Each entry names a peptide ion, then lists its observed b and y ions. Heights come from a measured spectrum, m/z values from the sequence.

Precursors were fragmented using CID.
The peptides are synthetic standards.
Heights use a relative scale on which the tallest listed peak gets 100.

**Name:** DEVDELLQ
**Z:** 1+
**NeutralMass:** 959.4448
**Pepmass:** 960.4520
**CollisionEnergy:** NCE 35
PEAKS
344.15 ... 1 (b3)
373.24 ... 1 (y3)
459.17 ... 2 (b4)
502.29 ... 1 (y4)
588.21 ... 4 (b5)
617.31 ... 2 (y5)
701.30 ... 38 (b6)
716.38 ... 2 (y6)
814.38 ... 100 (b7)
$$$$

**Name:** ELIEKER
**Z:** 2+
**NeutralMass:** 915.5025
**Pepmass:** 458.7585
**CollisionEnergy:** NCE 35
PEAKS
175.12 ... 56 (y1)
243.13 ... 42 (b2)
281.15 ... 6 (y4(2+))
304.16 ... 22 (y2)
307.18 ... 3 (b5(2+))
337.70 ... 100 (y5(2+))
356.22 ... 12 (b3)
371.70 ... 5 (b6(2+))
394.24 ... 77 (y6(2+))
432.26 ... 65 (y3)
485.26 ... 8 (b4)
561.30 ... 79 (y4)
613.36 ... 6 (b5)
674.38 ... 87 (y5)
742.40 ... 38 (b6)
787.47 ... 5 (y6)
$$$$

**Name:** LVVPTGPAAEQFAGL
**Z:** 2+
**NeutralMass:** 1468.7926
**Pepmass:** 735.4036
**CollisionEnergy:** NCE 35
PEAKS
213.16 ... 4 (b2)
312.23 ... 24 (b3)
407.23 ... 2 (y4)
510.33 ... 5 (b5)
535.29 ... 5 (y5)
567.35 ... 2 (b6)
664.33 ... 15 (y6)
806.40 ... 15 (y8)
903.46 ... 3 (y9)
935.52 ... 5 (b10)
960.48 ... 9 (y10)
1063.58 ... 4 (b11)
1158.58 ... 100 (y12)
1210.65 ... 4 (b12)
1281.68 ... 3 (b13)
1338.71 ... 1 (b14)
$$$$

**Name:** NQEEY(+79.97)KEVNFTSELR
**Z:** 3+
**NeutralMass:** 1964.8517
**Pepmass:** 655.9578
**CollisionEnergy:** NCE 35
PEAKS
209.13 ... 5 (y3(2+))
243.11 ... 25 (b2)
288.20 ... 21 (y2)
303.17 ... 1 (y5(2+))
372.15 ... 15 (b3)
376.70 ... 7 (y6(2+))
417.25 ... 11 (y3)
433.72 ... 13 (y7(2+))
436.66 ... 2 (b6(2+))
483.26 ... 7 (y8(2+))
501.19 ... 33 (b4)
504.28 ... 47 (y4)
547.78 ... 2 (y9(2+))
550.72 ... 50 (b8(2+))
605.33 ... 100 (y5)
607.74 ... 25 (b9(2+))
611.82 ... 27 (y10(2+))
681.27 ... 16 (b10(2+))
731.80 ... 9 (b11(2+))
733.34 ... 34 (y11(2+))
744.22 ... 12 (b5)
752.39 ... 57 (y6)
775.31 ... 2 (b12(2+))
797.86 ... 31 (y12(2+))
839.84 ... 6 (b13(2+))
862.38 ... 63 (y13(2+))
866.44 ... 68 (y7)
872.32 ... 3 (b6)
896.38 ... 3 (b14(2+))
965.51 ... 3 (y8)
1001.36 ... 17 (b7)
1094.55 ... 1 (y9)
1100.43 ... 19 (b8)
1214.47 ... 5 (b9)
$$$$

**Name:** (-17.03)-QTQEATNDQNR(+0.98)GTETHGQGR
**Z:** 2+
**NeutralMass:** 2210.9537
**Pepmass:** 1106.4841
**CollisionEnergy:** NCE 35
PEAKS
341.15 ... 3 (b3)
417.22 ... 19 (y4)
470.19 ... 8 (b4)
541.23 ... 4 (b5)
554.28 ... 14 (y5)
642.27 ... 11 (b6)
655.33 ... 28 (y6)
671.32 ... 3 (y12(2+))
756.32 ... 5 (b7)
784.37 ... 12 (y7)
785.85 ... 1 (y14(2+))
836.38 ... 8 (y15(2+))
871.34 ... 12 (b8)
871.89 ... 11 (y16(2+))
885.42 ... 7 (y8)
898.38 ... 2 (b16(2+))
926.89 ... 2 (b17(2+))
942.44 ... 100 (y9)
999.40 ... 2 (b9)
1000.44 ... 5 (y18(2+))
1113.44 ... 5 (b10)
1213.57 ... 4 (y11)
1341.63 ... 18 (y12)
1456.65 ... 3 (y13)
1570.70 ... 2 (y14)
1671.74 ... 2 (y15)
1795.75 ... 2 (b16)
1980.83 ... 2 (b18)
$$$$

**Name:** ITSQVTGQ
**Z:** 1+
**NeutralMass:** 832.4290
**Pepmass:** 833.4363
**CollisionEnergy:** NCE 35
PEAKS
305.15 ... 8 (y3)
404.21 ... 21 (y4)
430.23 ... 13 (b4)
529.30 ... 100 (b5)
532.27 ... 13 (y5)
619.30 ... 39 (y6)
630.35 ... 53 (b6)
687.37 ... 84 (b7)
720.35 ... 7 (y7)
$$$$

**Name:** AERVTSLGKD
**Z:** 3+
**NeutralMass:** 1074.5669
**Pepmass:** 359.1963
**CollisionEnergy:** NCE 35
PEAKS
134.04 ... 7 (y1)
201.09 ... 17 (b2)
216.63 ... 21 (y4(2+))
228.63 ... 10 (b4(2+))
260.14 ... 31 (y5(2+))
262.14 ... 5 (y2)
279.16 ... 71 (b5(2+))
310.67 ... 19 (y6(2+))
319.16 ... 100 (y3)
322.67 ... 29 (b6(2+))
379.21 ... 26 (b7(2+))
407.72 ... 2 (b8(2+))
432.25 ... 52 (y4)
438.25 ... 45 (y8(2+))
456.26 ... 21 (b4)
471.77 ... 5 (b9(2+))
502.77 ... 24 (y9(2+))
519.28 ... 86 (y5)
557.30 ... 26 (b5)
620.33 ... 5 (y6)
644.34 ... 17 (b6)
$$$$

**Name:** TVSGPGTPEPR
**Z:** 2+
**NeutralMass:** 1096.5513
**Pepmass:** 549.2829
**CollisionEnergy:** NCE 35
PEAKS
175.12 ... 3 (y1)
201.12 ... 23 (b2)
272.17 ... 24 (y2)
288.16 ... 8 (b3)
300.16 ... 2 (y5(2+))
328.67 ... 3 (y6(2+))
345.18 ... 7 (b4)
377.20 ... 21 (y7(2+))
401.21 ... 4 (y3)
405.71 ... 7 (y8(2+))
442.23 ... 6 (b5)
449.22 ... 75 (y9(2+))
498.27 ... 78 (y4)
499.25 ... 36 (b6)
599.31 ... 9 (y5)
600.30 ... 18 (b7)
656.34 ... 12 (y6)
697.35 ... 5 (b8)
753.39 ... 39 (y7)
810.41 ... 18 (y8)
826.39 ... 13 (b9)
897.44 ... 100 (y9)
923.45 ... 2 (b10)
$$$$

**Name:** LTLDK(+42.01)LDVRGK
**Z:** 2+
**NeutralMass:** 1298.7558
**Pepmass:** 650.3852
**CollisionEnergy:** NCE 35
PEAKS
204.13 ... 3 (y2)
215.14 ... 10 (b2)
287.67 ... 1 (y5(2+))
344.21 ... 1 (y6(2+))
360.24 ... 22 (y3)
429.26 ... 29 (y7(2+))
443.25 ... 18 (b4)
459.30 ... 95 (y4)
486.78 ... 24 (y8(2+))
543.32 ... 100 (y9(2+))
574.33 ... 47 (y5)
577.33 ... 4 (b10(2+))
593.84 ... 59 (y10(2+))
613.36 ... 14 (b5)
687.41 ... 35 (y6)
726.44 ... 8 (b6)
841.47 ... 39 (b7)
857.52 ... 54 (y7)
940.53 ... 7 (b8)
972.55 ... 30 (y8)
1085.63 ... 18 (y9)
1096.64 ... 14 (b9)
1153.66 ... 4 (b10)
1186.68 ... 1 (y10)
$$$$

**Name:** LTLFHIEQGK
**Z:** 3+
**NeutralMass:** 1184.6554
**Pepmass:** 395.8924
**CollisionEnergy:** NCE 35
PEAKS
215.14 ... 21 (b2)
287.66 ... 2 (y5(2+))
306.68 ... 1 (b5(2+))
356.19 ... 8 (y6(2+))
429.73 ... 18 (y7(2+))
461.24 ... 2 (y4)
486.27 ... 100 (y8(2+))
536.79 ... 77 (y9(2+))
574.32 ... 3 (y5)
711.38 ... 2 (y6)
$$$$

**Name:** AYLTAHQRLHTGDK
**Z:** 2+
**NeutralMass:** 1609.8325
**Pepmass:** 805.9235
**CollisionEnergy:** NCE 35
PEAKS
319.16 ... 2 (y3)
420.21 ... 8 (y4)
449.24 ... 1 (b4)
520.28 ... 1 (b5)
546.29 ... 2 (y9(2+))
557.27 ... 5 (y5)
581.81 ... 4 (y10(2+))
596.32 ... 4 (b10(2+))
632.33 ... 6 (y11(2+))
646.85 ... 4 (b11(2+))
657.34 ... 5 (b6)
670.35 ... 3 (y6)
675.36 ... 5 (b12(2+))
688.87 ... 3 (y12(2+))
732.87 ... 100 (b13(2+))
770.40 ... 1 (y13(2+))
785.39 ... 7 (b7)
826.45 ... 6 (y7)
941.50 ... 6 (b8)
954.51 ... 6 (y8)
1054.58 ... 10 (b9)
1091.57 ... 8 (y9)
1162.61 ... 4 (y10)
1191.64 ... 13 (b10)
1263.66 ... 2 (y11)
$$$$

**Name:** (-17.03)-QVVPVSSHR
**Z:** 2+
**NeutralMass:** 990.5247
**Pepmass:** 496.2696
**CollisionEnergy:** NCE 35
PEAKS
175.12 ... 2 (y1)
310.18 ... 3 (b3)
312.18 ... 3 (y2)
341.69 ... 100 (y6(2+))
391.22 ... 6 (y7(2+))
399.21 ... 7 (y3)
407.23 ... 2 (b4)
486.24 ... 41 (y4)
506.30 ... 2 (b5)
585.31 ... 8 (y5)
682.36 ... 32 (y6)
817.42 ... 1 (b8)
$$$$

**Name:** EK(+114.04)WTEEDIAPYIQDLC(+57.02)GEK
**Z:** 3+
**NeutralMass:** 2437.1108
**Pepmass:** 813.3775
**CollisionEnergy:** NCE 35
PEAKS
333.18 ... 3 (y3)
372.19 ... 2 (b2)
425.19 ... 1 (y7(2+))
481.73 ... 3 (y8(2+))
493.21 ... 8 (y4)
516.72 ... 3 (b7(2+))
558.27 ... 2 (b3)
563.27 ... 2 (y9(2+))
573.26 ... 11 (b8(2+))
606.29 ... 6 (y5)
608.78 ... 21 (b9(2+))
611.79 ... 100 (y10(2+))
647.31 ... 35 (y11(2+))
657.30 ... 9 (b10(2+))
659.31 ... 3 (b4)
703.85 ... 3 (y12(2+))
721.32 ... 22 (y6)
738.84 ... 9 (b11(2+))
761.37 ... 1 (y13(2+))
788.36 ... 4 (b5)
795.38 ... 26 (b12(2+))
849.38 ... 22 (y7)
859.41 ... 12 (b13(2+))
890.41 ... 3 (y15(2+))
916.92 ... 4 (b14(2+))
917.40 ... 5 (b6)
940.93 ... 2 (y16(2+))
962.46 ... 12 (y8)
973.46 ... 10 (b15(2+))
1032.43 ... 9 (b7)
1033.97 ... 6 (y17(2+))
1053.48 ... 4 (b16(2+))
1081.99 ... 2 (b17(2+))
1125.52 ... 4 (y9)
1145.51 ... 13 (b8)
1146.51 ... 47 (b18(2+))
1155.04 ... 2 (y18(2+))
1216.55 ... 42 (b9)
1222.58 ... 49 (y10)
1293.61 ... 5 (y11)
$$$$

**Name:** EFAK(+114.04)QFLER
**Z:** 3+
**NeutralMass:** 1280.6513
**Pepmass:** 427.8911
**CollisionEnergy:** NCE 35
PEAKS
175.12 ... 4 (y1)
209.13 ... 10 (y3(2+))
277.12 ... 2 (b2)
282.66 ... 37 (y4(2+))
295.65 ... 2 (b4(2+))
304.16 ... 44 (y2)
346.69 ... 41 (y5(2+))
348.16 ... 2 (b3)
359.68 ... 3 (b5(2+))
417.25 ... 100 (y3)
467.76 ... 14 (y6(2+))
489.76 ... 4 (b7(2+))
503.28 ... 9 (y7(2+))
564.31 ... 94 (y4)
590.29 ... 5 (b4)
692.37 ... 7 (y5)
$$$$